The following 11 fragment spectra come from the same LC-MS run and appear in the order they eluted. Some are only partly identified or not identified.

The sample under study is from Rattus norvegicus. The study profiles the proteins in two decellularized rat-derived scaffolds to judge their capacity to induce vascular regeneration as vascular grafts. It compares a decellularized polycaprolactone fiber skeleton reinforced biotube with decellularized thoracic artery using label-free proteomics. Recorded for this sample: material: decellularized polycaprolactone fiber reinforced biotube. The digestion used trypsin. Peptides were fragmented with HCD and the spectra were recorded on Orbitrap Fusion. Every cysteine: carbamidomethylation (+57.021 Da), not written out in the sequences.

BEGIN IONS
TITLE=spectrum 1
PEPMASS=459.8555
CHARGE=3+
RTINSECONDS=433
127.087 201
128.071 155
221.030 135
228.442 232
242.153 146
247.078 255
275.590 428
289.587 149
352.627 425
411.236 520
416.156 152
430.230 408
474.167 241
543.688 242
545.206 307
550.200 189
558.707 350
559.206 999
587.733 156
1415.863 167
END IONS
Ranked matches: unassigned

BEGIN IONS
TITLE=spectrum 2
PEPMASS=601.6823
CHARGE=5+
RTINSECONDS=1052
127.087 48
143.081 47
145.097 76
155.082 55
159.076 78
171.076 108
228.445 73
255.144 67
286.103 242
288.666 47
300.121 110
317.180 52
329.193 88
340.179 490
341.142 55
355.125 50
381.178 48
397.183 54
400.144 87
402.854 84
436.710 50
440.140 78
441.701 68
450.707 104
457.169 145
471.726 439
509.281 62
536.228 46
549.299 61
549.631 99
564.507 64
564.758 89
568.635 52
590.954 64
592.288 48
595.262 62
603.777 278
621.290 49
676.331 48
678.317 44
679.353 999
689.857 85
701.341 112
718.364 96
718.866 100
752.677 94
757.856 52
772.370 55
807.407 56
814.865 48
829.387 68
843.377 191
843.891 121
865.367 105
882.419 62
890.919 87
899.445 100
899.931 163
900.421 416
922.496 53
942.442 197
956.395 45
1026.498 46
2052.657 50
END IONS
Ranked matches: unknown

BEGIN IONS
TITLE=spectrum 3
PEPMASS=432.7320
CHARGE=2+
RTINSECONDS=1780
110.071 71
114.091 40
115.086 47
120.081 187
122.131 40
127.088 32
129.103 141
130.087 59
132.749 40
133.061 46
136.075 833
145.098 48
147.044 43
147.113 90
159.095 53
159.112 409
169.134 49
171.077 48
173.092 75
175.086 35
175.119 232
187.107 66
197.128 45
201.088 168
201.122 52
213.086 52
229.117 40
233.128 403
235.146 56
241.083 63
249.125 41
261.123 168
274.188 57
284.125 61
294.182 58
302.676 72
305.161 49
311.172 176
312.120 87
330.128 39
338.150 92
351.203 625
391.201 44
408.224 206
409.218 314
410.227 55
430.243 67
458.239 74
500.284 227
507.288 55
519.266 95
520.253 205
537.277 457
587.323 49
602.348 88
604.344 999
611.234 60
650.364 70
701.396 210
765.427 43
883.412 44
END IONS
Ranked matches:
1) YPPVNFK: near certain
Matched peaks:
ion	m/z
immonium F	120.081
y1-18	129.103
y1-17	130.087
immonium Y	136.075
y1	147.113
int(PV-28)	169.134
int(PV)	197.128
a2	233.128
b2	261.123
y2	294.182
y5(2+)	302.676
int(PVN)	311.172
y6(2+)	351.203
y3-17	391.201
y3	408.224
int(PVNF)	458.239
y4	507.288
y5-17	587.323
y5	604.344
y6	701.396
Looks chimeric with: EEAESTLQSFR (3+), giving y1 175.119, b3 330.128, y3 409.218, y4 537.277, y5 650.364

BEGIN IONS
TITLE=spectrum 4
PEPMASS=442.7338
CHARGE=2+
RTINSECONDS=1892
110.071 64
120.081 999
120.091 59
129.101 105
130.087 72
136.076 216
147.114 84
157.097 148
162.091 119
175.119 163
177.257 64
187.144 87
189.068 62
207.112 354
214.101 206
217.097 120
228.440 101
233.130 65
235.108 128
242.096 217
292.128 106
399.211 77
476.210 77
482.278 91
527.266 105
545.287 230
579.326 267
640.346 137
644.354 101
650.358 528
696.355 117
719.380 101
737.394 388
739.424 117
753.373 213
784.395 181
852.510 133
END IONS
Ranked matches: no confident match
Seems to contain ions of: SPYQLVLQHSR (3+), giving y1 175.119, y3 399.211, b4 476.210, y4 527.266, y6 739.424, y7 852.510

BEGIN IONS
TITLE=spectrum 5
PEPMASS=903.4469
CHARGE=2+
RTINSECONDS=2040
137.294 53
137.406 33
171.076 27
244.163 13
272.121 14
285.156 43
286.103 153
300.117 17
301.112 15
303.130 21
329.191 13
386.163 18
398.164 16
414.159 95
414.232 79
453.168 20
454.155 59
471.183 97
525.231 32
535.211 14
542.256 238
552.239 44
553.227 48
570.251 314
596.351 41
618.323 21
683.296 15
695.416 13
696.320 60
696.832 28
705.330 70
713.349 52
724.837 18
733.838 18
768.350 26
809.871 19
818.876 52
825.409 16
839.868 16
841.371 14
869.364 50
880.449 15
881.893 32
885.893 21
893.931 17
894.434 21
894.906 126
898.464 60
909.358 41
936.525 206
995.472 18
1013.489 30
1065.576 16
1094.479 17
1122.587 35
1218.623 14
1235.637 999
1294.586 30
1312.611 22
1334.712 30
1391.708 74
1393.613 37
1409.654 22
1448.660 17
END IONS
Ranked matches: unknown

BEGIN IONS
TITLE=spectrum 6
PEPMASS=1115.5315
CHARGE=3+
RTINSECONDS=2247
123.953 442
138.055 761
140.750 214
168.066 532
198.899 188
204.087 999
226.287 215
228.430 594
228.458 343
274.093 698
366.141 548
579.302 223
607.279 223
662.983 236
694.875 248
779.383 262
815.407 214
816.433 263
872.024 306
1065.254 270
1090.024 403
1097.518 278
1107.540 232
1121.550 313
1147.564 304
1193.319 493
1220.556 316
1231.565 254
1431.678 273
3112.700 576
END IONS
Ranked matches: unassigned

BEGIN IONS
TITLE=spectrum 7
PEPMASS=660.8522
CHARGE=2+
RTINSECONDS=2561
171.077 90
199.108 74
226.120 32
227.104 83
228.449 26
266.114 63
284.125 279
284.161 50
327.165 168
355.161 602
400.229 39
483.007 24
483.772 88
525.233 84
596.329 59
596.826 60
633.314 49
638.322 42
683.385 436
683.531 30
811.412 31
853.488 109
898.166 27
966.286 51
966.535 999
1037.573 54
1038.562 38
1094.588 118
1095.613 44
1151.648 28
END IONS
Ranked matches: not identified

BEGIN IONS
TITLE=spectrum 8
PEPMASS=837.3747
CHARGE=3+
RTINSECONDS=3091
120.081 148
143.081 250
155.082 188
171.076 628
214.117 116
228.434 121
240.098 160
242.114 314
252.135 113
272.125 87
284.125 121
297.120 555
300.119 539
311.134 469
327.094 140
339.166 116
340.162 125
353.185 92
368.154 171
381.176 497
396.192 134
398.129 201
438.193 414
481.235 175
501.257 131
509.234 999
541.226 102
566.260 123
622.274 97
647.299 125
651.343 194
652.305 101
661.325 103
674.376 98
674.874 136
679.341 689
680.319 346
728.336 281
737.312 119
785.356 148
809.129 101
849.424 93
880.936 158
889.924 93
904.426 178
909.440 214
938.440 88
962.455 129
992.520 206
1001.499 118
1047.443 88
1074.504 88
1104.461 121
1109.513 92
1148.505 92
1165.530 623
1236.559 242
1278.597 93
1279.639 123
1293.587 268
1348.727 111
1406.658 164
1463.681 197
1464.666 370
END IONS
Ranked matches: no peptide assigned

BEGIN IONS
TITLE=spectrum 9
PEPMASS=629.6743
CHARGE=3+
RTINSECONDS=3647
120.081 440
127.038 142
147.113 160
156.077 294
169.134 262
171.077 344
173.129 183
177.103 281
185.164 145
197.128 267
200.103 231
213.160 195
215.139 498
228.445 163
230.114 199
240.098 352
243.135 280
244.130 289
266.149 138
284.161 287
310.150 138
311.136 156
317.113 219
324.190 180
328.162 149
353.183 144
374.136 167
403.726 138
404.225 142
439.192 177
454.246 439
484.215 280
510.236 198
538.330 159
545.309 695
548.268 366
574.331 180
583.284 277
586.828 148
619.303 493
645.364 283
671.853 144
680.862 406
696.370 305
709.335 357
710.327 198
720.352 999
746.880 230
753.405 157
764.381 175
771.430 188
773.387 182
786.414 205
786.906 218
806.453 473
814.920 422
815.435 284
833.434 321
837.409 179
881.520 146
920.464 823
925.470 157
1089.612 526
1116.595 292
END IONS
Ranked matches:
1) EIVLTQSPVSITASQGEK: very likely
Matched peaks:
ion	m/z
y1	147.113
a2	215.139
b2	243.135
int(SPV-18)	266.149
int(SPV)	284.161
b3-18	324.190
b5-18	538.330
y5	548.268
y6	619.303
y7	720.352
b7-18	753.405
b7	771.430
y8-18	815.435
y8	833.434
y9	920.464
y11	1116.595

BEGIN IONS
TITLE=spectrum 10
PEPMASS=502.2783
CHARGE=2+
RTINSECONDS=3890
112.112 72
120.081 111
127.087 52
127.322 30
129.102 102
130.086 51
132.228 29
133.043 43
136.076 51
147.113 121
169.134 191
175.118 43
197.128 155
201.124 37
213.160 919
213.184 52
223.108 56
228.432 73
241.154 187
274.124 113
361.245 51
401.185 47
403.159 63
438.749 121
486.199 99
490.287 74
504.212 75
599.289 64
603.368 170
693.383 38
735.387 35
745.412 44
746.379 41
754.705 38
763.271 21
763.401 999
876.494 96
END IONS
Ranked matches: unassigned

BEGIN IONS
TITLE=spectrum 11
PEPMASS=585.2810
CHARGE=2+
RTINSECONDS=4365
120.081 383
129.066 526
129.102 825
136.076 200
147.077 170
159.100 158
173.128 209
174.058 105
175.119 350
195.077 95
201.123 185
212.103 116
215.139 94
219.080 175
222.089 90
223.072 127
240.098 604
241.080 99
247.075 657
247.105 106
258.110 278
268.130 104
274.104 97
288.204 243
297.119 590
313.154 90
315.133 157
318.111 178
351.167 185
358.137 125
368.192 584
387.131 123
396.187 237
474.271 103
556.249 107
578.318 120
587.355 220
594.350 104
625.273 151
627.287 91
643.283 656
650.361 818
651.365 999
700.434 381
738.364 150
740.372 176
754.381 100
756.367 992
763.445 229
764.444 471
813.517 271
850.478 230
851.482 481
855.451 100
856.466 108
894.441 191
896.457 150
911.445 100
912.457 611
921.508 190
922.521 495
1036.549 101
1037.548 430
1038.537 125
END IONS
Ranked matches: unassigned